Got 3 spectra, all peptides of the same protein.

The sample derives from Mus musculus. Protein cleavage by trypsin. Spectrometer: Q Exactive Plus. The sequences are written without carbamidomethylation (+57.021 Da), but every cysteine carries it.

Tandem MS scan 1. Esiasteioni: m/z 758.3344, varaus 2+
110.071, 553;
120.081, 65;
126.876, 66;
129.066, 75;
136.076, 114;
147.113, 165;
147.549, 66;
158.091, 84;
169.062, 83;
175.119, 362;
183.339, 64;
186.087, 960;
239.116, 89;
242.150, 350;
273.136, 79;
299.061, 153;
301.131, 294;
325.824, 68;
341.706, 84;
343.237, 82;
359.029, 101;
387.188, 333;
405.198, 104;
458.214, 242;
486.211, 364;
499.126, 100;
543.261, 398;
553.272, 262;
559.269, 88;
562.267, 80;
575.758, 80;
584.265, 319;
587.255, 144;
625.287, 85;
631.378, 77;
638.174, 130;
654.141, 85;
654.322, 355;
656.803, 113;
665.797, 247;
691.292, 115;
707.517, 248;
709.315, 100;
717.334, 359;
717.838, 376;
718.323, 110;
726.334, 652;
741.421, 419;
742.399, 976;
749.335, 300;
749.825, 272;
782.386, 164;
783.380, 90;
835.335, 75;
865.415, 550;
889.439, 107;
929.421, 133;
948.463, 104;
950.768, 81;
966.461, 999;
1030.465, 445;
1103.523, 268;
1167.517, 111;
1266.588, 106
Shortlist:
1) GQYHTM[+15.9949]QTGFSSR | near certain, 99%
Fragment matches:
110.071, 553 [immonium H];
120.081, 65 [immonium F];
126.876, 66 [?];
129.066, 75 [?];
136.076, 114 [immonium Y];
147.113, 165 [?];
147.549, 66 [?];
158.091, 84 [a2+];
169.062, 83 [b2-NH3+];
175.119, 362 [y1+];
183.339, 64 [?];
186.087, 960 [b2+];
239.116, 89 [?];
242.150, 350 [?];
273.136, 79 [?];
299.061, 153 [?];
301.131, 294 [?];
325.824, 68 [?];
341.706, 84 [?];
343.237, 82 [?];
359.029, 101 [?];
387.188, 333 [?];
405.198, 104 [?];
458.214, 242 [a4+];
486.211, 364 [b4+];
499.126, 100 [?];
543.261, 398 [?];
553.272, 262 [y5+];
559.269, 88 [?];
562.267, 80 [?];
575.758, 80 [y10-NH3++];
584.265, 319 [y10++];
587.255, 144 [b5+];
625.287, 85 [?];
631.378, 77 [?];
638.174, 130 [?];
654.141, 85 [?];
654.322, 355 [y6+];
656.803, 113 [?];
665.797, 247 [y11++];
691.292, 115 [?];
707.517, 248 [?];
709.315, 100 [?];
717.334, 359 [?];
717.838, 376 [?];
718.323, 110 [?];
726.334, 652 [p-CH4SO++];
741.421, 419 [?];
742.399, 976 [?];
749.335, 300 [p-H2O++];
749.825, 272 [p-NH3++];
782.386, 164 [y7+];
783.380, 90 [?];
835.335, 75 [?];
865.415, 550 [y8-CH4SO+];
889.439, 107 [?];
929.421, 133 [y8+];
948.463, 104 [?];
950.768, 81 [?];
966.461, 999 [y9-CH4SO+];
1030.465, 445 [y9+];
1103.523, 268 [y10-CH4SO+];
1167.517, 111 [y10+];
1266.588, 106 [y11-CH4SO+]

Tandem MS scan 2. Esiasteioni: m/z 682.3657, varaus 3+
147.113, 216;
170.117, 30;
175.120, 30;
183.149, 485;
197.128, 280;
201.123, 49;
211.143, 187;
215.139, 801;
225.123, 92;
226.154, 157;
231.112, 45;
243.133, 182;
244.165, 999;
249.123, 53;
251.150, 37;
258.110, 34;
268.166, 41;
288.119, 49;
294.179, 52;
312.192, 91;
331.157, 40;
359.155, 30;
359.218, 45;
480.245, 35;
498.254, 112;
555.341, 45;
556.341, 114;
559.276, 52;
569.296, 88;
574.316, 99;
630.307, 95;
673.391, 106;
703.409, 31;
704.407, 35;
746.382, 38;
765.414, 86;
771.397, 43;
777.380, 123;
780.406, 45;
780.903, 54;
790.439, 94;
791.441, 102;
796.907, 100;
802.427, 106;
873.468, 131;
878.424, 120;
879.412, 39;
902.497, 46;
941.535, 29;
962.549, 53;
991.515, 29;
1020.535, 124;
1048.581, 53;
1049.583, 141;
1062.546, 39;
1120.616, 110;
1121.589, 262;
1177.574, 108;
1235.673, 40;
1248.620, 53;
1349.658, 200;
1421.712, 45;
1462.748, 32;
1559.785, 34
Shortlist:
1) ELPLTADALTFAEVSKDPK | near certain, 99%
Fragment matches:
147.113, 216 [y1+];
170.117, 30 [?];
175.120, 30 [?];
183.149, 485 [internal LP-CO];
197.128, 280 [?];
201.123, 49 [?];
211.143, 187 [internal LP];
215.139, 801 [a2+];
225.123, 92 [b2-H2O+];
226.154, 157 [y2-H2O+];
231.112, 45 [internal TF-H2O];
243.133, 182 [b2+];
244.165, 999 [y2+];
249.123, 53 [internal TF];
251.150, 37 [?];
258.110, 34 [internal ADA];
268.166, 41 [?];
288.119, 49 [internal TAD];
294.179, 52 [?];
312.192, 91 [a3+];
331.157, 40 [?];
359.155, 30 [internal TADA];
359.218, 45 [?];
480.245, 35 [?];
498.254, 112 [internal PLTAD];
555.341, 45 [?];
556.341, 114 [?];
559.276, 52 [?];
569.296, 88 [?];
574.316, 99 [y5+];
630.307, 95 [?];
673.391, 106 [y6+];
703.409, 31 [?];
704.407, 35 [?];
746.382, 38 [y14++];
765.414, 86 [?];
771.397, 43 [?];
777.380, 123 [?];
780.406, 45 [?];
780.903, 54 [?];
790.439, 94 [?];
791.441, 102 [?];
796.907, 100 [y15++];
802.427, 106 [y7+];
873.468, 131 [y8+];
878.424, 120 [?];
879.412, 39 [?];
902.497, 46 [?];
941.535, 29 [?];
962.549, 53 [?];
991.515, 29 [?];
1020.535, 124 [y9+];
1048.581, 53 [?];
1049.583, 141 [?];
1062.546, 39 [?];
1120.616, 110 [?];
1121.589, 262 [y10+];
1177.574, 108 [?];
1235.673, 40 [?];
1248.620, 53 [?];
1349.658, 200 [?];
1421.712, 45 [?];
1462.748, 32 [?];
1559.785, 34 [?]

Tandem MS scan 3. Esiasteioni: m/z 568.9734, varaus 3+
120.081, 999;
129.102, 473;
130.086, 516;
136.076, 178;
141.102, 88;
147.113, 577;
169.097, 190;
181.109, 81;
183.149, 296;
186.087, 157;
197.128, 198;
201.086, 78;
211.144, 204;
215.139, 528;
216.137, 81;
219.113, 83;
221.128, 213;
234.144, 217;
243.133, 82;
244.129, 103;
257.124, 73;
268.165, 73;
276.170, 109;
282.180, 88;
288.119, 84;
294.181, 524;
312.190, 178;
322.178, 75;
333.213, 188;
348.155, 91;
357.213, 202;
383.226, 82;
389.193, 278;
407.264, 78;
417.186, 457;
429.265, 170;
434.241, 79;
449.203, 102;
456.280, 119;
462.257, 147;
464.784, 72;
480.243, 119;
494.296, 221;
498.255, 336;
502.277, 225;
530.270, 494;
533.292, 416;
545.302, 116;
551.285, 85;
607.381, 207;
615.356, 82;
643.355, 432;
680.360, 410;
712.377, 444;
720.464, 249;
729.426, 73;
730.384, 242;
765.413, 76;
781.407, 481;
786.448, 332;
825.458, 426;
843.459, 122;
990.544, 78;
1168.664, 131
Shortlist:
1) ELPLTADALTFAEVSK | near certain, 99%
Fragment matches:
120.081, 999 [immonium F];
129.102, 473 [y1-H2O+];
130.086, 516 [y1-NH3+];
136.076, 178 [?];
141.102, 88 [?];
147.113, 577 [y1+];
169.097, 190 [?];
181.109, 81 [?];
183.149, 296 [?];
186.087, 157 [?];
197.128, 198 [?];
201.086, 78 [?];
211.144, 204 [?];
215.139, 528 [a2+];
216.137, 81 [?];
219.113, 83 [?];
221.128, 213 [?];
234.144, 217 [y2+];
243.133, 82 [b2+];
244.129, 103 [?];
257.124, 73 [?];
268.165, 73 [?];
276.170, 109 [?];
282.180, 88 [?];
288.119, 84 [internal TAD];
294.181, 524 [?];
312.190, 178 [a3+];
322.178, 75 [b3-H2O+];
333.213, 188 [y3+];
348.155, 91 [internal FAE];
357.213, 202 [?];
383.226, 82 [internal PLTA];
389.193, 278 [?];
407.264, 78 [?];
417.186, 457 [?];
429.265, 170 [?];
434.241, 79 [?];
449.203, 102 [internal TFAE];
456.280, 119 [?];
462.257, 147 [y4+];
464.784, 72 [?];
480.243, 119 [?];
494.296, 221 [?];
498.255, 336 [internal PLTAD];
502.277, 225 [?];
530.270, 494 [?];
533.292, 416 [y5+];
545.302, 116 [?];
551.285, 85 [?];
607.381, 207 [?];
615.356, 82 [?];
643.355, 432 [?];
680.360, 410 [y6+];
712.377, 444 [?];
720.464, 249 [?];
729.426, 73 [?];
730.384, 242 [?];
765.413, 76 [?];
781.407, 481 [y7+];
786.448, 332 [?];
825.458, 426 [?];
843.459, 122 [?];
990.544, 78 [?];
1168.664, 131 [?]
Looks chimeric with: NAAPALPATLGALEQLR, 3+, precursor 569.33. Ions: b2+ 186.087, b3+ 257.124, y4+ 545.302, y6+ 729.426, y7+ 786.448, y11+ 1168.664

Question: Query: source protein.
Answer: Plakophilin-3 (Pkp3, Q9QY23).

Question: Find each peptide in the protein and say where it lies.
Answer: GQYHTMQTGFSSR (82-94), ELPLTADALTFAEVSK (579-594), ELPLTADALTFAEVSKDPK (579-597).

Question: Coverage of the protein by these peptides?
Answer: In residues: 32 of 797, or 4%.